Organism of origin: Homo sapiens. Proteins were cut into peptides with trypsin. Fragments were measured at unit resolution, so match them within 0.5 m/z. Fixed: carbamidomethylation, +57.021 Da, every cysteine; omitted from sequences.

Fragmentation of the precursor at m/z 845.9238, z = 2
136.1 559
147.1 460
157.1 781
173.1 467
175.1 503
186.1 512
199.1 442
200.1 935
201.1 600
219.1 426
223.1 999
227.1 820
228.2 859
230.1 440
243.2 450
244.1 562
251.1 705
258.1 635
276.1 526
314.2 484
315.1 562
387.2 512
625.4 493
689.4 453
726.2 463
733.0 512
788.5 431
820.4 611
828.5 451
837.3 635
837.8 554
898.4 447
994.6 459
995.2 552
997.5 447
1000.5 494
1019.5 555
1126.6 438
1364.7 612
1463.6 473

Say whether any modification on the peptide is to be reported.
None to report.

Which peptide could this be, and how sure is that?
  NIVDTEAKMQSDLAR, probability 99%

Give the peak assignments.
y1 (175.1), y6 (689.4), y7 (820.4), y9 (1019.5), y11^2 (625.4), y12 (1364.7), y13 (1463.6), b2 (228.2), y1-18 (157.1), a2 (200.1), precursor-18^2 (837.3)

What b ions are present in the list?
b2.